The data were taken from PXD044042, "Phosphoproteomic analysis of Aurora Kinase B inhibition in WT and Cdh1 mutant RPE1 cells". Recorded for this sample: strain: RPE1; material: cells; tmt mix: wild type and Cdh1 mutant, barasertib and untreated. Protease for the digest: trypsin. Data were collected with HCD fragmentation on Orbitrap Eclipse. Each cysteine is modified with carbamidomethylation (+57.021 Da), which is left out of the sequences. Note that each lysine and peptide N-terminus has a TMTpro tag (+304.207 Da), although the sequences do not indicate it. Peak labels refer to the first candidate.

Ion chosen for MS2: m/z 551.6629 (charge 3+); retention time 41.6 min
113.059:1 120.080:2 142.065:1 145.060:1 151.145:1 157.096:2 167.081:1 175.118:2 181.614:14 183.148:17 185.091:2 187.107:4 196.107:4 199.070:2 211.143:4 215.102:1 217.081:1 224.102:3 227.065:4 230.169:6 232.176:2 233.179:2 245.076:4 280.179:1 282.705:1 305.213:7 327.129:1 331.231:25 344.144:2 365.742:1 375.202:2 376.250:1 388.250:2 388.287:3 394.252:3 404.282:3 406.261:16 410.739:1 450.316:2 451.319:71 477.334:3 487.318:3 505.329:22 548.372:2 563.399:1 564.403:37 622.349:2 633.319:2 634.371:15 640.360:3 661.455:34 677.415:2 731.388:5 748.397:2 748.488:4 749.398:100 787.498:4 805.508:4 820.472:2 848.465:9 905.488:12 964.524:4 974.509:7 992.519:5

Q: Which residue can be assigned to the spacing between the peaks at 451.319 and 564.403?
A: With a residue mass of 113.084, leucine or isoleucine (L/I) matches the gap of 113.084.

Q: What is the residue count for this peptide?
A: Length: 10 residues.

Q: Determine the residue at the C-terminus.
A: Lysine, K.

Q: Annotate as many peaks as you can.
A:
451.319 → y1 +K
564.403 → y2 +L
282.705 → y2++
661.455 → y3 +P
331.231 → y3++
748.488 → y4 +S
805.508 → y5 +G
406.261 → b1 +T
505.329 → b2 +V
634.371 → b3 +E
749.398 → b4 +D
848.465 → b5 +V
905.488 → b6 +G
992.519 → b7 +S
365.742 → y4-H2O++
787.498 → y5-H2O
394.252 → y5-H2O++
487.318 → b2-H2O
731.388 → b4-H2O
974.509 → b7-H2O
477.334 → a2
820.472 → a5
964.524 → a7
145.060 → internal GS
157.096 → internal VG
167.081 → internal SP-H2O
183.148 → internal PL-CO
185.091 → internal SP
187.107 → internal DV-CO
211.143 → internal PL
215.102 → internal DV
217.081 → internal ED-CO
227.065 → internal ED-H2O
245.076 → internal ED
344.144 → internal VED
305.213 → cleaved tag

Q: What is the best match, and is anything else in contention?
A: TVEDVGSPLK
Certainty: 99%

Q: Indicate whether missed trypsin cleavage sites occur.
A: It has none.